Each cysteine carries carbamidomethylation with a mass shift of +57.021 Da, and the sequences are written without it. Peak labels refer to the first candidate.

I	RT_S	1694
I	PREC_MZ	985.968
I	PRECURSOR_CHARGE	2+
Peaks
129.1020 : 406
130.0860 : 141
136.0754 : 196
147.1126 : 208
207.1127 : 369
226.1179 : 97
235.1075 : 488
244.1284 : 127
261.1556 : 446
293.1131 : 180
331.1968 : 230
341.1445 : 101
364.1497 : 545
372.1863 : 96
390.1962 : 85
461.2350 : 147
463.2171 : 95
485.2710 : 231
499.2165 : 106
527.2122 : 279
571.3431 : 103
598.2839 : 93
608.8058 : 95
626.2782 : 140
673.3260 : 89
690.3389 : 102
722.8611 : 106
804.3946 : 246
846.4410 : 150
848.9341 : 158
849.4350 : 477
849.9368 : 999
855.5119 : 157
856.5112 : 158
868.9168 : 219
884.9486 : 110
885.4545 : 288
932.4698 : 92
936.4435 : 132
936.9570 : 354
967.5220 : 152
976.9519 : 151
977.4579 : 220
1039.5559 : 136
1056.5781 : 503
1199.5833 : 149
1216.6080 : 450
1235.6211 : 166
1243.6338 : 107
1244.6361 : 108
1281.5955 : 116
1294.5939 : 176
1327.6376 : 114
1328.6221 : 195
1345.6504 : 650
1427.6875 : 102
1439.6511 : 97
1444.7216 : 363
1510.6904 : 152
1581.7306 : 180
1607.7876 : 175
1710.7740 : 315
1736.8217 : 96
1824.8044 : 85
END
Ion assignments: y1+ +K (147.1126), y2+ +N (261.1556), y3+ +E (390.1962), y4+ +A (461.2350), y7+ +GTA (690.3389), y8+ +R (846.4410), y10+ +PI (1056.5781), y11+ +C (1216.6080), y11++ (608.8058), y12+ +E (1345.6504), y12++ (673.3260), y13+ +V (1444.7216), y13++ (722.8611), y14+ +Y (1607.7876), y14++ (804.3946), y15+ +E (1736.8217), y15++ (868.9168), b2+ +AY (235.1075), b3+ +E (364.1497), b4+ +Y (527.2122), b5+ +V (626.2782), b10+ (1281.5955), b12+ +GT (1439.6511), b13+ +A (1510.6904), b14+ +A (1581.7306), b15+ +E (1710.7740), b16+ +N (1824.8044), y1-H2O+ (129.1020), y1-NH3+ (130.0860), y2-NH3+ (244.1284), y3-H2O+ (372.1863), y10-NH3+ (1039.5559), y11-NH3+ (1199.5833), y12-H2O+ (1327.6376), y12-NH3+ (1328.6221), y13-NH3+ (1427.6875), a2+ (207.1127), a4+ (499.2165), a5+ (598.2839), parent-H2O++ (976.9519), parent-NH3++ (977.4579), int(YE) (293.1131), imm. Y (136.0754)
Interpretation: AYEYVECPIRGTAAENK - almost certain, 99%
PTMs: only the fixed ones
Matched intensity: 67%
Bonds covered: 13 of 16
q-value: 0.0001
From protein: Holocytochrome c-type synthase (HCCS, P53701)
Position in protein: 60-76
Protein's organism: Homo sapiens
Precursor neutral mass: 1969.921 Da
Order not shown by the fragments: A1-Y2, P8-I9, G11-T12

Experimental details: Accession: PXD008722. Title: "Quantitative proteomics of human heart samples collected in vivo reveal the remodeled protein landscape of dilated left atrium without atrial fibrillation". Species sampled: Homo sapiens. Sample details: material: right atrium biopsy; clinical group: mitral valve regurgitation; fraction: 4. The peptides result from digestion with trypsin. MS2 spectra: HCD, acquired on Q Exactive.